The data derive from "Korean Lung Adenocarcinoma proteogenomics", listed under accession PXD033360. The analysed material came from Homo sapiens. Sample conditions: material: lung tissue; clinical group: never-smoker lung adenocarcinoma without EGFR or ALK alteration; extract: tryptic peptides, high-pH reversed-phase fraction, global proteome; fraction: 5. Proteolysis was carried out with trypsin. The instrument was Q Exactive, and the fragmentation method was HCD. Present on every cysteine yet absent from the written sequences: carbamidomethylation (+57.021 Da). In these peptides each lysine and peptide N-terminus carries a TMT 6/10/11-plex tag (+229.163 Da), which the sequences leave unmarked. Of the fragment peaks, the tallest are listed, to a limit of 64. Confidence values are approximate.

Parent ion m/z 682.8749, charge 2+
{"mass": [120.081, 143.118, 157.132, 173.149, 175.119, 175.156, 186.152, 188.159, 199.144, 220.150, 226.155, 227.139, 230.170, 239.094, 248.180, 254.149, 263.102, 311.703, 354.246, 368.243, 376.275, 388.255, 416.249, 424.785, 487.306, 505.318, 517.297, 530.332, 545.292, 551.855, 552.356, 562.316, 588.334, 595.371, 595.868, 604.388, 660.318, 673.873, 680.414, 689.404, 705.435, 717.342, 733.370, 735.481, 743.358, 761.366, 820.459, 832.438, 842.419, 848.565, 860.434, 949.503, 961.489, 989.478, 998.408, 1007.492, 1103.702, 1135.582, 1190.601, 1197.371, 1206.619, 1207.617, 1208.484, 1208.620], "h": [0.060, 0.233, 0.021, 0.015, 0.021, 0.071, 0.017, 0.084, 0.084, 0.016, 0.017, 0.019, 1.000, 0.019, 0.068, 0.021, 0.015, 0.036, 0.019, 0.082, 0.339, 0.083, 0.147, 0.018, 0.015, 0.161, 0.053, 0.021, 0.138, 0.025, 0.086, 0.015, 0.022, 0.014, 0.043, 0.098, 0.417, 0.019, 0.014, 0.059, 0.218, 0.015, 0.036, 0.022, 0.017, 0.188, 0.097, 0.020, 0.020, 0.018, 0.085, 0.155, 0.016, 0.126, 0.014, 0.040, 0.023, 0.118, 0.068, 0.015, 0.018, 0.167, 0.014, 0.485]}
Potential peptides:
* WEDTVEK, probability 99%
Theoretical neutral mass: 1363.7389 Da | Matched intensity: 60% | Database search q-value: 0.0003 | Taxon: Homo sapiens | Neutral mass: 1363.735 Da | Order not shown by the fragments: none
Peak identities:
230.170 intact tag
660.318 b3
376.275 y1
705.435 y4
761.366 b4
505.318 y2
949.503 y6
416.249 b1
545.292 b2
989.478 b6
604.388 y3
820.459 y5
860.434 b5
388.255 a1
517.297 a2
733.370 a4
842.419 b5-H2O
832.438 a5
673.873 p-H2O(2+)
743.358 b4-H2O
961.489 a6
487.306 y2-H2O